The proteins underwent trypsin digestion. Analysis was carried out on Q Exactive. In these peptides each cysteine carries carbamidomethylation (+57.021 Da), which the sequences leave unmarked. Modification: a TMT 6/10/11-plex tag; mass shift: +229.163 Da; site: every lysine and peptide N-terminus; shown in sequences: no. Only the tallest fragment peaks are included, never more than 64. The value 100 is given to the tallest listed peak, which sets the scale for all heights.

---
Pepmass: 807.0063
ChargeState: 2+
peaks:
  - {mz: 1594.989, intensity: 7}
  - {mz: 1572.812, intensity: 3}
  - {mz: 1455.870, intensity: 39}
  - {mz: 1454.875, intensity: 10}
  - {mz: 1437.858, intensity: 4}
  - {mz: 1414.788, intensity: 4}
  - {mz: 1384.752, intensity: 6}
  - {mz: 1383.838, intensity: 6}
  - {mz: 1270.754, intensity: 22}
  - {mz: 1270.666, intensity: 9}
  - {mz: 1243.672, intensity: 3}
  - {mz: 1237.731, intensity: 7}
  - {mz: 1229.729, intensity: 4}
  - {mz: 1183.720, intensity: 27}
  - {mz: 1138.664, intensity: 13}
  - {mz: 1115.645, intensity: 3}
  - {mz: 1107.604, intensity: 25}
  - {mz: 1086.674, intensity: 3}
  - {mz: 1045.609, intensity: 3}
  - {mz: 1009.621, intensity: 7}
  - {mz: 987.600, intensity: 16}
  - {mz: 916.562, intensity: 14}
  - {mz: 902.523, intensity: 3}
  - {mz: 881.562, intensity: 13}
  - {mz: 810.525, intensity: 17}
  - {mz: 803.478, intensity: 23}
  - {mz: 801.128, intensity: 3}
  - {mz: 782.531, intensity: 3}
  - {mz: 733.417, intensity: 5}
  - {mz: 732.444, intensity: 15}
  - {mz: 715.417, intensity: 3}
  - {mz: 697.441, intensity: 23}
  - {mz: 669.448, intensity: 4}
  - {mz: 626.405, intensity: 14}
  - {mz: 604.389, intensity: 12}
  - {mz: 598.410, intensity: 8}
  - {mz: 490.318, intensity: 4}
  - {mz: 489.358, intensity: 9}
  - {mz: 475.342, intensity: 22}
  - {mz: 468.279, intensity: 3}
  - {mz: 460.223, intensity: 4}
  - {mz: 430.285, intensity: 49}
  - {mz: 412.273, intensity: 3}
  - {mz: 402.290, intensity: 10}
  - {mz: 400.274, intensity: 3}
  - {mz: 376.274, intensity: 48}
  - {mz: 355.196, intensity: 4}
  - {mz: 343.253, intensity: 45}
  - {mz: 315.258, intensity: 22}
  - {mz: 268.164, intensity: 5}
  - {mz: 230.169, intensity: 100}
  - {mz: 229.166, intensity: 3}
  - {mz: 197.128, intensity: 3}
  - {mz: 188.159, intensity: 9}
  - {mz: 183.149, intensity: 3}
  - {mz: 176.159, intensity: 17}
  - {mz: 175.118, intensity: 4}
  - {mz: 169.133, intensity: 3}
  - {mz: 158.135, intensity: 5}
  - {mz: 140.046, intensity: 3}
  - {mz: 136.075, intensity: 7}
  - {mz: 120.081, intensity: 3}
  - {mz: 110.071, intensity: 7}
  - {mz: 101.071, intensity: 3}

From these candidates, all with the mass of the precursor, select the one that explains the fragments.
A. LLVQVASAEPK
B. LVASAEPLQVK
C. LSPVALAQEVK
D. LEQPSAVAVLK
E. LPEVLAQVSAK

LSPVALAQEVK (C). Totals of matched b and y ions: 5 for A, 6 for B, 19 for C, 5 for D and 4 for E.

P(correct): 0.99
Ions assigned: 376.27 y1, 475.34 y2, 604.39 y3, 732.44 y4, 803.48 y5, 916.56 y6, 987.60 y7, 1086.67 y8, 1183.72 y9, 1270.75 y10, 343.25 b1, 430.29 b2, 626.41 b4, 697.44 b5, 810.53 b6, 881.56 b7, 1009.62 b8, 1138.66 b9, 1237.73 b10, 715.42 y4-NH3, 412.27 b2-H2O, 315.26 a1, 402.29 a2, 598.41 a4, 669.45 a5, 782.53 a6, 169.13 int. PV-CO, 197.13 int. PV, 268.16 int. PVA, 355.20 int. SPVA, 101.07 imm. Q, 230.17 cleaved tag